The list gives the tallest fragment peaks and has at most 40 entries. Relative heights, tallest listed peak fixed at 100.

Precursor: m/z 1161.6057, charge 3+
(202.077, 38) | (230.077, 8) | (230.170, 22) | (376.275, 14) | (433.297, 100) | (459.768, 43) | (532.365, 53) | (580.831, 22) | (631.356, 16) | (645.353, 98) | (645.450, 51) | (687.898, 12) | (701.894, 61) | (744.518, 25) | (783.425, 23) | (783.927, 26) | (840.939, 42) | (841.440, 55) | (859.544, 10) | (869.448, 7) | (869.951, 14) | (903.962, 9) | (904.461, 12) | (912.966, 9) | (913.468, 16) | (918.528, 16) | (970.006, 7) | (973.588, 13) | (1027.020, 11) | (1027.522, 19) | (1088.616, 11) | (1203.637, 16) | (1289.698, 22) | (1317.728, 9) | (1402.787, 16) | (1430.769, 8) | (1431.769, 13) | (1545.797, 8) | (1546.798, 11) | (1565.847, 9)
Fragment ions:
int N[Deamidated]N	230.08
tag ion	230.17
y1+	376.28
y2+	433.30
b4++	459.77
y3+	532.37
b6++	580.83
b7++	645.35
y4+	645.45
b8++	701.89
y5+	744.52
b9++	783.43
b9++ iso1	783.93
b10++	840.94
b10++ iso1	841.44
y6+	859.54
b11++	869.45
b11++ iso1	869.95
b12-H2O++	903.96
b12-NH3++	904.46
b12++	912.97
b12++ iso1	913.47
b4+	918.53
y7+	973.59
b14++	1027.02
b14++ iso1	1027.52
y8+	1088.62
y9+	1203.64
b7+	1289.70
b8+	1402.79
y11+	1430.77
y11+ iso1	1431.77
y12+	1545.80
y12+ iso1	1546.80
b9+	1565.85
Peptide call: [TMT6plex]-EK[TMT6plex]SDLEEIYN[Deamidated]GSLN[Deamidated]NLDDNDVLVGK[TMT6plex] - 90%
Modifications: a TMT 6/10/11-plex tag on the N-terminus, a TMT 6/10/11-plex tag on K2, deamidation on N10, deamidation on N14 and a TMT 6/10/11-plex tag on K25; Chemical formula: C142[13C]12H247N32[15N]3O55; Share of listed intensity explained: 92%; Cleavages seen: 19 of 24; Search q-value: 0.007; Observed mass: 3481.795 Da; Order not fixed by the main ion series: E1-D4, L5-E6, N15-L16

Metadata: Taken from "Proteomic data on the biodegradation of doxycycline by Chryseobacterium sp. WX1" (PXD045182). The sample comes from Chryseobacterium sp. P567. Recorded for this sample: strain: WX1; material: cells; time: 24 h; medium: doxycycline degradation medium. Enzymatic digestion was performed using trypsin. Mass spectrometer Orbitrap Exploris 480, fragmentation HCD.